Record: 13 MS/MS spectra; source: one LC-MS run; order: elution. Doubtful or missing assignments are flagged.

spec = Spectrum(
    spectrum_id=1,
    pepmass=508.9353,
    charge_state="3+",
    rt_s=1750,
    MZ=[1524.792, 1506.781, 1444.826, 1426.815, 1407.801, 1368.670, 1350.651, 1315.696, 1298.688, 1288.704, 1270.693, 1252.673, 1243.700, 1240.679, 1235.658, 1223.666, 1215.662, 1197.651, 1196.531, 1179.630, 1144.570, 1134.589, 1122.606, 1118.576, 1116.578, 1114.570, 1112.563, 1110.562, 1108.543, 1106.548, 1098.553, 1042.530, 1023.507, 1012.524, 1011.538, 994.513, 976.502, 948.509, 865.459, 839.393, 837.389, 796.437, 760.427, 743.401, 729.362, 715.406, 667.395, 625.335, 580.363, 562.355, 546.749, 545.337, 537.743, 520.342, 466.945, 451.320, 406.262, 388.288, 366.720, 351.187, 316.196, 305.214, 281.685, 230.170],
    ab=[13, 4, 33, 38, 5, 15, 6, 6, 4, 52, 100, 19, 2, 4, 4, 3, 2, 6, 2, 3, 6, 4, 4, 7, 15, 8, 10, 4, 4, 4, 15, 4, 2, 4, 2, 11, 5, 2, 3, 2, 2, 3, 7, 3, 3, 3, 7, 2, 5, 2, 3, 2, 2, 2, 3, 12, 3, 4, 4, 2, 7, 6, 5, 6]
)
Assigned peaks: 281.69 = b(2)++ | 305.21 = cleaved tag | 316.20 = b(3)-H3PO4++ | 406.26 = b(1)+ | 451.32 = y(1)+ | 537.74 = b(6)++ | 545.34 = b(2)-NH3+ | 562.36 = y(2)-H2O+ | 580.36 = y(2)+ | 667.40 = y(3)+ | 729.36 = b(3)+ | 760.43 = b(4)-H3PO4+ | 796.44 = y(4)+ | 865.46 = y(5)-H3PO4+ | 976.50 = b(6)-H3PO4+ | 1524.79 = precursor+
Peptide: [+304.2071]-TRS[+79.9663]ESEK[+304.2071]
Match probability: 90%
Bonds covered: 6 of 6

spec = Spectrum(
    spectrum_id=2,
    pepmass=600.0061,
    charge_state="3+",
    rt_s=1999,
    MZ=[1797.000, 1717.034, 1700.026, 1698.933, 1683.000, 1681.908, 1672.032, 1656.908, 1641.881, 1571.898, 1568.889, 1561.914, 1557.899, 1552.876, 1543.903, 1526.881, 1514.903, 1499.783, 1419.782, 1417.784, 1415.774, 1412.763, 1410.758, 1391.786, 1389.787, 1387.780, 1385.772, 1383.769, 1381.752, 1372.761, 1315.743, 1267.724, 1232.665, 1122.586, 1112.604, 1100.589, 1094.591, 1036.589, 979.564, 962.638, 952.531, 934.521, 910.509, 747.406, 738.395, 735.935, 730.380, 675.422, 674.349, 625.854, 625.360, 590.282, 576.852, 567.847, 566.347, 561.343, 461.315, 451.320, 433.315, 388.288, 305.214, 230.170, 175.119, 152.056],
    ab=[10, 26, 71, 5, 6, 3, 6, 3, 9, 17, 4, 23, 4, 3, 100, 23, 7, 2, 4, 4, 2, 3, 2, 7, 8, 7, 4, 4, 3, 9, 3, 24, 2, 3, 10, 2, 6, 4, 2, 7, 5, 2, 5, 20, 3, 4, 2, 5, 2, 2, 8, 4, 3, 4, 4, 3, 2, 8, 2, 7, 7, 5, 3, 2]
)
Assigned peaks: 305.21 = cleaved tag | 451.32 = y(1)+ | 461.32 = b(1)+ | 566.35 = y(2)+ | 567.85 = b(5)-H3PO4++ | 625.36 = b(6)-H3PO4++ | 674.35 = b(6)++ | 738.40 = y(4)+ | 962.64 = b(3)-H3PO4+ | 1232.67 = b(5)+
Peptide: [+304.2071]-RK[+304.2071]S[+79.9663]GDDK[+304.2071]
Match probability: 90%
Bonds covered: 4 of 6

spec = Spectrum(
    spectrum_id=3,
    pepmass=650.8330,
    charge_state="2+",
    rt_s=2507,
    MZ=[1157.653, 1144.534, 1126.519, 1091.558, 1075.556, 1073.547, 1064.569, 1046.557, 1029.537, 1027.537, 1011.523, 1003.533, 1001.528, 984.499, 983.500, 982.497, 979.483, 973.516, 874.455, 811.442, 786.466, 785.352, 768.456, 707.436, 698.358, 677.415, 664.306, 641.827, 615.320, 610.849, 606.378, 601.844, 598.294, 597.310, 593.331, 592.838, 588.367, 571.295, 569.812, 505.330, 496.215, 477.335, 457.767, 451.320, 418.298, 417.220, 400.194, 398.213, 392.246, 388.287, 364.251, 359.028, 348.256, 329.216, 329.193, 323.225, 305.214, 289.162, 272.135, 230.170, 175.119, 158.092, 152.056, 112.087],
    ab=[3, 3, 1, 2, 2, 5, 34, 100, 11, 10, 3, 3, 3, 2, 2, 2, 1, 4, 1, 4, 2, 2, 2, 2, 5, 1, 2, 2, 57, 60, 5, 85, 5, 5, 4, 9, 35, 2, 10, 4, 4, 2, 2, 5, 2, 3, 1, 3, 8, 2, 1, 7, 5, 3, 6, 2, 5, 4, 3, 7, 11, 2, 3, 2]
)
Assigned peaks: 112.09 = immonium R-NH3 | 158.09 = y(1)-NH3+ | 175.12 = y(1)+ | 272.14 = y(2)-NH3+ | 289.16 = y(2)+ | 305.21 = cleaved tag | 364.25 = a(1)+ | 392.25 = b(1)+ | 400.19 = y(3)-NH3+ | 417.22 = y(3)+ | 477.34 = a(2)+ | 505.33 = b(2)+ | 588.37 = b(3)-H3PO4+ | 597.31 = y(5)-H2O+ | 598.29 = y(5)-NH3+ | 601.84 = precursor-H3PO4++ | 615.32 = y(5)+ | 641.83 = precursor-H2O++ | 698.36 = y(6)-H3PO4+ | 786.47 = b(5)-H3PO4+ | 811.44 = y(7)-H3PO4+
Peptide: [+304.2071]-SLT[+79.9663]PTQNR
Match probability: 98%
Bonds covered: 6 of 7

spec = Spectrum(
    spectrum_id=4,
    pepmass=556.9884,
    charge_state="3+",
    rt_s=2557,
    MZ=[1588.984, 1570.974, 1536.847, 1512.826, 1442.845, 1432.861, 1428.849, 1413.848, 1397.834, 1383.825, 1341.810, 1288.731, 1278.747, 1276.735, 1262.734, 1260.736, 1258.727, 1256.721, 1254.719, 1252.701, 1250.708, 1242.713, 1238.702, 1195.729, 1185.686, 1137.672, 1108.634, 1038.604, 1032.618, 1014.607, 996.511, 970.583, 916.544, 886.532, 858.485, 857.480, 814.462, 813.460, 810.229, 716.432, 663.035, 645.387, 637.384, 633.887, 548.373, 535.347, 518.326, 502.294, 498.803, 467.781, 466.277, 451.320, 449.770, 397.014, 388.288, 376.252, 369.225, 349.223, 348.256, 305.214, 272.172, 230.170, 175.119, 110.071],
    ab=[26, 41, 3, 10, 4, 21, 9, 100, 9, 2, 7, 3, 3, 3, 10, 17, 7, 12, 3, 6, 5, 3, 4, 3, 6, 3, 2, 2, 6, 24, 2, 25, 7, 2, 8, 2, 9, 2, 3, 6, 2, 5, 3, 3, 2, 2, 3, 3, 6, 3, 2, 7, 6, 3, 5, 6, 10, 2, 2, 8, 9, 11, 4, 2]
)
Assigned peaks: 305.21 = cleaved tag | 348.26 = a(1)+ | 376.25 = b(1)+ | 451.32 = y(1)+ | 502.29 = b(3)-H3PO4+ | 535.35 = y(4)++ | 637.38 = y(3)+ | 1195.73 = y(6)-H3PO4+
Peptide: [+304.2071]-AGS[+79.9663]K[+304.2071]GEK[+304.2071]
Match probability: 90%
Bonds covered: 4 of 6

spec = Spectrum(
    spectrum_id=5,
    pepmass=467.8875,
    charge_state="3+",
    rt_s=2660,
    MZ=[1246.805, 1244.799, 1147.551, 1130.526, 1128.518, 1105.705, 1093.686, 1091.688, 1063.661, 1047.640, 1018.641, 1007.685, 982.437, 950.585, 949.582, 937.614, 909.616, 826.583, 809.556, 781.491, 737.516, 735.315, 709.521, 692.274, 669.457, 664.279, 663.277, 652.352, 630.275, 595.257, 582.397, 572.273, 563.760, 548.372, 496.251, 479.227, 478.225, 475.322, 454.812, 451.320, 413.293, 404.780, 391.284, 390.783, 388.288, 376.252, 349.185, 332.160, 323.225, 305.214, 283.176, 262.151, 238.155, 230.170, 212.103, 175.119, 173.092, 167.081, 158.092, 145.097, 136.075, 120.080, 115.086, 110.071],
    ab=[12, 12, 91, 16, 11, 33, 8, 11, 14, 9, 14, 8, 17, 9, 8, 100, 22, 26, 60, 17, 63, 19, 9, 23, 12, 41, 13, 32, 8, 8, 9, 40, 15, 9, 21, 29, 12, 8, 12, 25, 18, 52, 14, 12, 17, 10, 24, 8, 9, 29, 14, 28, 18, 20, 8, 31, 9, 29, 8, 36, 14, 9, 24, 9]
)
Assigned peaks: 120.08 = immonium F | 136.08 = immonium Y | 158.09 = y(1)-NH3+ | 175.12 = y(1)+ | 262.15 = y(2)+ | 305.21 = cleaved tag | 332.16 = y(3)-NH3+ | 349.19 = y(3)+ | 479.23 = y(4)-NH3+ | 496.25 = y(4)+ | 652.35 = y(5)+
Peptide: [+304.2071]-YS[+79.9663]DRFSSR
Match probability: 95%
Other contenders: [+304.2071]-Y[+79.9663]SDRFSSR [5%]
Bonds covered: 5 of 7

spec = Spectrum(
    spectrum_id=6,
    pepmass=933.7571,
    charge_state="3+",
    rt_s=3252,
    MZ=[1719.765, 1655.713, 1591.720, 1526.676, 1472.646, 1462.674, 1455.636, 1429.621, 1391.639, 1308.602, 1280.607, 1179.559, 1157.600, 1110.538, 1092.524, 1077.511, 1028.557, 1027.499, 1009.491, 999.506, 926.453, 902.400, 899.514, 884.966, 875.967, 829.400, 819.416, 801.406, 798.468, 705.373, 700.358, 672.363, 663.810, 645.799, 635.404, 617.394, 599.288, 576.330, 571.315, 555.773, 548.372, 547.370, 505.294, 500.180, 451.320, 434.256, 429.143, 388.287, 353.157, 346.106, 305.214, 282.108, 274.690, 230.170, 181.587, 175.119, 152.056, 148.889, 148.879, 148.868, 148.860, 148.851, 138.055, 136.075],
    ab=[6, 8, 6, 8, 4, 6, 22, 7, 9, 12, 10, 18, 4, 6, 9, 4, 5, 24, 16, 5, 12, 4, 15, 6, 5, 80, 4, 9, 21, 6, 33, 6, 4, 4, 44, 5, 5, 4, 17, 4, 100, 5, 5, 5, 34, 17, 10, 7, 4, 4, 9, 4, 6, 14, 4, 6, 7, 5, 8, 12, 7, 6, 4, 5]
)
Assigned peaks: 136.08 = immonium Y | 274.69 = y(2)++ | 305.21 = cleaved tag | 434.26 = b(1)+ | 451.32 = y(1)+ | 548.37 = y(2)+ | 555.77 = b(7)-H3PO4++ | 571.32 = b(2)+ | 599.29 = b(8)-H3PO4++ | 617.39 = y(3)-H2O+ | 635.40 = y(3)+ | 663.81 = b(9)-H3PO4++ | 672.36 = a(3)+ | 700.36 = b(3)+ | 798.47 = y(4)+ | 801.41 = a(4)+ | 829.40 = b(4)+ | 899.51 = y(5)+ | 926.45 = b(5)+ | 999.51 = a(6)+ | 1009.49 = b(6)-H2O+ | 1027.50 = b(6)+ | 1028.56 = y(6)+ | 1110.54 = b(7)-H3PO4+ | 1157.60 = y(7)+
Peptide: [+304.2071]-EHEEPTT[+79.9663]SEM[+15.9949]AEETYSPK[+304.2071]
Match probability: 65%
Other contenders: [+304.2071]-EHEEPTTS[+79.9663]EM[+15.9949]AEETYSPK[+304.2071] [30%]

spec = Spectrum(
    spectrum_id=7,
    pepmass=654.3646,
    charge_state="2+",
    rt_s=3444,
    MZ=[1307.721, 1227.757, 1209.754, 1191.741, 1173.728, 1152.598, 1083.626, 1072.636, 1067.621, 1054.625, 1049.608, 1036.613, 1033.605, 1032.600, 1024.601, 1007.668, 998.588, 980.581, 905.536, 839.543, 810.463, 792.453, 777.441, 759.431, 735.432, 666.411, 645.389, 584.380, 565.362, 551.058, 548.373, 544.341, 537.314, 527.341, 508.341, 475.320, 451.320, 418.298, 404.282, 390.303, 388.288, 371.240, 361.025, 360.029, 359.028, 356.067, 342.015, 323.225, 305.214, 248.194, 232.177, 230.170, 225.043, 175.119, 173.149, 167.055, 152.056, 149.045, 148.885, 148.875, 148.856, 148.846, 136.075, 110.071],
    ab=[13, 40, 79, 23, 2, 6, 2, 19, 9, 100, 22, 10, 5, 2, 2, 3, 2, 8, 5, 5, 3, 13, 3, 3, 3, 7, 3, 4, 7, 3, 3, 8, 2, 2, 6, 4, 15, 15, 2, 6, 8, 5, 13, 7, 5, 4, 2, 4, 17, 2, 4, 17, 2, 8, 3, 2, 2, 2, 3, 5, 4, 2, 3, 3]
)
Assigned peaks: 305.21 = cleaved tag | 390.30 = a(1)+ | 418.30 = b(1)+ | 451.32 = y(1)+ | 475.32 = b(2)+ | 508.34 = y(2)+ | 544.34 = b(3)-H3PO4+ | 565.36 = y(3)+ | 645.39 = b(4)-H3PO4+ | 666.41 = y(4)+ | 735.43 = y(5)-H3PO4+ | 759.43 = b(6)-H3PO4+ | 792.45 = y(6)-H3PO4+ | 1307.72 = precursor+
Peptide: [+304.2071]-LGS[+79.9663]TGGK[+304.2071]
Match probability: 99%
Bonds covered: 6 of 6

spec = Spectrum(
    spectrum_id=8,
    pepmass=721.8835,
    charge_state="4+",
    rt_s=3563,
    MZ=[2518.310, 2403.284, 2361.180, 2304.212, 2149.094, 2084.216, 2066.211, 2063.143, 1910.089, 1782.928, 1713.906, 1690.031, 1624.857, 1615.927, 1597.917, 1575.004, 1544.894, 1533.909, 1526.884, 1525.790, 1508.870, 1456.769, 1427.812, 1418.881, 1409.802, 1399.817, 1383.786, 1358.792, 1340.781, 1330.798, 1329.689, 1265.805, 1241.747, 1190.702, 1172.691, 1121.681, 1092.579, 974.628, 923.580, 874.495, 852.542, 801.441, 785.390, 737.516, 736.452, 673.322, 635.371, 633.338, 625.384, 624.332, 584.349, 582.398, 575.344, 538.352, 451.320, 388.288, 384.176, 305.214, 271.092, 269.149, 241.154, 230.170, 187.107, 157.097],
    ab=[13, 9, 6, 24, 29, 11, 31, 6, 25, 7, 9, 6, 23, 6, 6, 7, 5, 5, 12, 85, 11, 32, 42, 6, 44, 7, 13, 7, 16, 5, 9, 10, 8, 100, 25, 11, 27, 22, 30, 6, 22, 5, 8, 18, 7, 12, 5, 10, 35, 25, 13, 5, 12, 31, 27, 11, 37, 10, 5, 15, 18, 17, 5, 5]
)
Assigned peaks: 187.11 = int(SV) | 305.21 = cleaved tag | 451.32 = y(1)+ | 538.35 = y(2)+ | 625.38 = y(3)+ | 737.52 = b(1)+ | 852.54 = b(2)+ | 923.58 = b(3)+ | 1121.68 = b(5)+ | 1190.70 = b(6)-H3PO4+ | 1358.79 = b(8)-H3PO4+ | 1456.77 = b(8)+ | 1525.79 = b(9)-H2O+ | 1544.89 = b(10)-H3PO4+ | 1615.93 = b(11)-H3PO4+ | 1624.86 = b(10)-H2O+ | 1713.91 = b(11)+ | 1782.93 = b(12)-H2O+
Peptide: [+304.2071]-K[+304.2071]DAPTS[+79.9663]PASVASSSSTPSSK[+304.2071]
Match probability: 98%
Bonds covered: 9 of 19

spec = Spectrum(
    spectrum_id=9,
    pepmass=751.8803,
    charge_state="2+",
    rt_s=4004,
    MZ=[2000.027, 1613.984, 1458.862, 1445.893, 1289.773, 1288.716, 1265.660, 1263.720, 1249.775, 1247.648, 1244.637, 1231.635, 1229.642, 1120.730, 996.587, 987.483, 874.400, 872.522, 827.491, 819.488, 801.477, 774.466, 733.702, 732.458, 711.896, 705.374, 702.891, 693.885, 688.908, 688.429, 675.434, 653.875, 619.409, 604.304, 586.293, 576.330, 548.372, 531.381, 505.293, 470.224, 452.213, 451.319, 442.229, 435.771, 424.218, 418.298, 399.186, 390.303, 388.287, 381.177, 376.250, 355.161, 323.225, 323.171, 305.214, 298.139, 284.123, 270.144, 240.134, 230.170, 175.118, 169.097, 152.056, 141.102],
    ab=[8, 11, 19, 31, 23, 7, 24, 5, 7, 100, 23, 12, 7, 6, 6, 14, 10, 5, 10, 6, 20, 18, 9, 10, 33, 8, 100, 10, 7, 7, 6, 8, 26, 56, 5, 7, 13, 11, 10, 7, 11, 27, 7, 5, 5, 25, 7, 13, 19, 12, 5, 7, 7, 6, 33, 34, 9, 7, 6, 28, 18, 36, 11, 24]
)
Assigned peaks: 175.12 = y(1)+ | 305.21 = cleaved tag | 390.30 = a(1)+ | 418.30 = b(1)+ | 531.38 = b(2)+ | 586.29 = y(6)-H2O+ | 604.30 = y(6)+ | 675.43 = b(4)+ | 702.89 = precursor-H3PO4++ | 732.46 = b(5)+ | 801.48 = b(6)-H3PO4+ | 874.40 = y(10)-H3PO4+ | 987.48 = y(11)-H3PO4+
Peptide: [+304.2071]-LLGSGS[+79.9663]PSSSAR
Match probability: 85%
Other contenders: another sequence or form [15%]
Bonds covered: 6 of 11

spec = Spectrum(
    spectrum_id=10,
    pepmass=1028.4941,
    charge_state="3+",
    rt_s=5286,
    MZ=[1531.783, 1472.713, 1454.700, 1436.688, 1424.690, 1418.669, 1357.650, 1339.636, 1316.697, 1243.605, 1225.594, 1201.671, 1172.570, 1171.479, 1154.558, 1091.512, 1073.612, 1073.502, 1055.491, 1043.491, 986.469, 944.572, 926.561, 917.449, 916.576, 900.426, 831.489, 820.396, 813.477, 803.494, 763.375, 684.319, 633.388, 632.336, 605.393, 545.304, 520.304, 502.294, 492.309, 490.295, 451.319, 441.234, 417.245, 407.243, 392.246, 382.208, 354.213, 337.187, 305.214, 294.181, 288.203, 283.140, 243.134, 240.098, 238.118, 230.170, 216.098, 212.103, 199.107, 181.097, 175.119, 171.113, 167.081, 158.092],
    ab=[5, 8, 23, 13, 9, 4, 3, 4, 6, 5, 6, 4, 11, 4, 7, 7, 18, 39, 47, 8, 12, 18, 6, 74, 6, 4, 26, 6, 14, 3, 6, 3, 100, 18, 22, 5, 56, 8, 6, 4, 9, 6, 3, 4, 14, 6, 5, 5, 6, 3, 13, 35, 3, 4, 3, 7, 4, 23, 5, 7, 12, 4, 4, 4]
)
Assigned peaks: 158.09 = y(1)-NH3+ | 171.11 = int(AV) | 175.12 = y(1)+ | 181.10 = int(PT-H2O) | 199.11 = int(PT) | 212.10 = int(PN) | 216.10 = int(SQ) | 243.13 = int(LE) | 283.14 = int(PNA) | 288.20 = y(2)+ | 305.21 = cleaved tag | 382.21 = int(PNAV) | 392.25 = b(1)+ | 417.25 = y(3)+ | 441.23 = int(PTLE) | 492.31 = a(2)+ | 502.29 = b(2)-H2O+ | 520.30 = b(2)+ | 545.30 = y(4)+ | 605.39 = a(3)+ | 632.34 = y(5)+ | 633.39 = b(3)+ | 684.32 = int(PTLEQD) | 763.38 = y(6)+ | 803.49 = a(5)+ | 813.48 = b(5)-H2O+ | 820.40 = y(7)+ | 831.49 = b(5)+ | 900.43 = y(8)-NH3+ | 916.58 = a(6)+ | 917.45 = y(8)+ | 926.56 = b(6)-H2O+ | 944.57 = b(6)+ | 986.47 = y(9)-H3PO4+ | 1073.50 = y(10)-H3PO4+ | 1073.61 = b(7)+ | 1171.48 = y(10)+ | 1172.57 = y(11)-H3PO4+ | 1201.67 = b(8)+ | 1243.61 = y(12)-H3PO4+ | 1316.70 = b(9)+ | 1357.65 = y(13)-H3PO4+ | 1454.70 = y(14)-H3PO4+ | 1531.78 = b(12)+
Peptide: [+304.2071]-SQLPTLEQDGGTPNAVSS[+79.9663]PGMSQELR
Match probability: 98%
Bonds covered: 18 of 25

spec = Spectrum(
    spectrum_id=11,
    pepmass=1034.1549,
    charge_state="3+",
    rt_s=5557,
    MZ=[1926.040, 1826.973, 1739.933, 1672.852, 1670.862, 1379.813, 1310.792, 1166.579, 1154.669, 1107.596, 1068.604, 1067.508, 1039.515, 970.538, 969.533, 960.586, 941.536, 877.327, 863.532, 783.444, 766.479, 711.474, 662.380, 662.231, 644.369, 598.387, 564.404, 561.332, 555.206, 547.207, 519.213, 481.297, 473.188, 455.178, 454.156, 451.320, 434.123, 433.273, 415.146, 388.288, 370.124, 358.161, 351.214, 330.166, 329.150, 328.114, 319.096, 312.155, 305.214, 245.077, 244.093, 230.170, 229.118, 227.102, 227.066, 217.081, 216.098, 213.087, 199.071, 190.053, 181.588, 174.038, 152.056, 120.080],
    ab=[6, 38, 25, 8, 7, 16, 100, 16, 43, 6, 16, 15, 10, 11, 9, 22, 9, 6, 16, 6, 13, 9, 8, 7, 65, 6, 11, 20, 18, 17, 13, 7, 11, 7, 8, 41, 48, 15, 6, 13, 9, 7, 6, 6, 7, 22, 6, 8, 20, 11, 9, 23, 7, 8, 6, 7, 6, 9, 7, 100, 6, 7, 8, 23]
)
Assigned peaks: 120.08 = immonium F | 190.05 = b(1)+ | 216.10 = int(QS) | 217.08 = int(ED-CO) | 227.07 = int(ED-H2O) | 229.12 = int(DI) | 244.09 = int(DQ) | 245.08 = int(ED) | 305.21 = cleaved tag | 319.10 = b(2)+ | 351.21 = int(PPR) | 358.16 = int(EDI) | 370.12 = b(3)-CH4SO+ | 434.12 = b(3)+ | 451.32 = y(1)+ | 473.19 = int(EDID) | 519.21 = a(4)+ | 547.21 = b(4)+ | 598.39 = y(2)+ | 662.23 = b(5)+ | 766.48 = y(4)+ | 783.44 = y(12)-H3PO4++ | 863.53 = y(5)+ | 877.33 = b(7)+ | 960.59 = y(6)+ | 1310.79 = y(9)+ | 1379.81 = y(10)-H3PO4+ | 1739.93 = y(14)-H3PO4+ | 1826.97 = y(15)-H3PO4+ | 1926.04 = y(16)-H3PO4+
Peptide: [+42.0106]-M[+15.9949]EDIDQSSLVSSSADS[+79.9663]PPRPPPAFK[+304.2071]
Match probability: 98%
Bonds covered: 12 of 24

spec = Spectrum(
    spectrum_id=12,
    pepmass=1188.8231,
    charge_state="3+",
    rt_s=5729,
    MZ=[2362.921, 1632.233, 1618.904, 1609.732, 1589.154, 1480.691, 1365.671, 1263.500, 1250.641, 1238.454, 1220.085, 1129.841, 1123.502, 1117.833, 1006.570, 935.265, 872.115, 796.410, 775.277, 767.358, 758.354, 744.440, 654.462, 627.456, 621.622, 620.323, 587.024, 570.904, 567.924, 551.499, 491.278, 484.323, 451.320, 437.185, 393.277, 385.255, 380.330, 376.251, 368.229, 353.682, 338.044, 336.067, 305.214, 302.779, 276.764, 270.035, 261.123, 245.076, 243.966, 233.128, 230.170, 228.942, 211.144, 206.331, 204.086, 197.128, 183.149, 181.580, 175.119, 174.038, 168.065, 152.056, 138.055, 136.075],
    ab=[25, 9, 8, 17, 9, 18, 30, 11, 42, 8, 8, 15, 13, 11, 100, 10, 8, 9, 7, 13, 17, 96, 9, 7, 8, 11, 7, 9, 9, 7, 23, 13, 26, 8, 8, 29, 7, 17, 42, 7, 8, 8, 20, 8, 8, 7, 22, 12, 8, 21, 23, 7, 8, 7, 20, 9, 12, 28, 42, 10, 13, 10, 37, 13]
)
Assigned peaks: 136.08 = immonium Y | 175.12 = y(1)+ | 183.15 = int(PL-CO) | 197.13 = int(VP) | 211.14 = int(PL) | 233.13 = int(PY-CO) | 245.08 = int(DE) | 261.12 = int(PY) | 305.21 = cleaved tag | 368.23 = y(3)-NH3+ | 376.25 = b(1)+ | 385.26 = y(3)+ | 484.32 = y(4)+ | 491.28 = b(2)+ | 620.32 = b(3)+ | 744.44 = y(6)+ | 1006.57 = y(8)+ | 1250.64 = y(10)+ | 1365.67 = y(11)+ | 1480.69 = y(12)+ | 1609.73 = y(13)+
Peptide: [+304.2071]-ADEAT[+79.9663]AGGS[+79.9663]RSEDEDEDDEDYVPYVPLR
Match probability: 40%
Other contenders: [+304.2071]-ADEAT[+79.9663]AGGSRS[+79.9663]EDEDEDDEDYVPYVPLR [40%]; [+304.2071]-ADEATAGGS[+79.9663]RS[+79.9663]EDEDEDDEDYVPYVPLR [5%]

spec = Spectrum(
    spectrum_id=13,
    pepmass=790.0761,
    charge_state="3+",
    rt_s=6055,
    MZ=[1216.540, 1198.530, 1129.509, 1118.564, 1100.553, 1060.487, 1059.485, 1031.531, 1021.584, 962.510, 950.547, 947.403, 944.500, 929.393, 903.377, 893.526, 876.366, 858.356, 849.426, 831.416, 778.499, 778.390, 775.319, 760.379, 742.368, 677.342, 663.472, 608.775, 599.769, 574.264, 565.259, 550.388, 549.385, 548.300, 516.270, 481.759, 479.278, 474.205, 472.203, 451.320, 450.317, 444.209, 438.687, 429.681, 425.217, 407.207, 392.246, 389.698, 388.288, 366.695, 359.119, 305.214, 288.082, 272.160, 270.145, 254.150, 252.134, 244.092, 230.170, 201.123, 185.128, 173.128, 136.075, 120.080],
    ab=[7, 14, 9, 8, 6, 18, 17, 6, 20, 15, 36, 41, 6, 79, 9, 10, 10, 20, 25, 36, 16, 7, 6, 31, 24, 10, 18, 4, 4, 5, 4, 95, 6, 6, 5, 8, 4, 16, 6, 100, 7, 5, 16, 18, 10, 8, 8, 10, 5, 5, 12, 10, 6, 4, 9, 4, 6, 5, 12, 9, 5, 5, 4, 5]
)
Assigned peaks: 173.13 = int(LS-CO) | 185.13 = int(AL) | 201.12 = int(LS) | 244.09 = int(AGD) | 254.15 = int(ALS-H2O) | 272.16 = int(ALS) | 288.08 = int(GDD) | 305.21 = cleaved tag | 359.12 = int(AGDD) | 392.25 = b(1)+ | 451.32 = y(1)+ | 479.28 = b(2)+ | 548.30 = b(3)-H3PO4+ | 550.39 = y(2)+ | 663.47 = y(3)+ | 677.34 = b(4)-H3PO4+ | 775.32 = b(4)+ | 778.39 = b(5)-H3PO4+ | 778.50 = y(4)+ | 849.43 = b(6)-H3PO4+ | 858.36 = b(5)-H2O+ | 876.37 = b(5)+ | 893.53 = y(5)+ | 929.39 = b(6)-H2O+ | 947.40 = b(6)+ | 950.55 = y(6)+ | 962.51 = b(7)-H3PO4+ | 1021.58 = y(7)+ | 1060.49 = b(7)+ | 1129.51 = b(8)-H2O+ | 1216.54 = b(9)-H2O+
Peptide: [+304.2071]-SSS[+79.9663]ETALSSLAGDDIVK[+304.2071]
Match probability: 70%
Other contenders: [+304.2071]-SS[+79.9663]SETALSSLAGDDIVK[+304.2071] [25%]

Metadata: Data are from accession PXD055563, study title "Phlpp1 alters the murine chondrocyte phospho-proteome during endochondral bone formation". Organism: Mus musculus. Conditions of this sample: material: chondrocytes; extract: phosphopeptide enriched (Fe-NTA); fraction: 03. Peptides were produced with trypsin as the protease. Run on Orbitrap Fusion Lumos.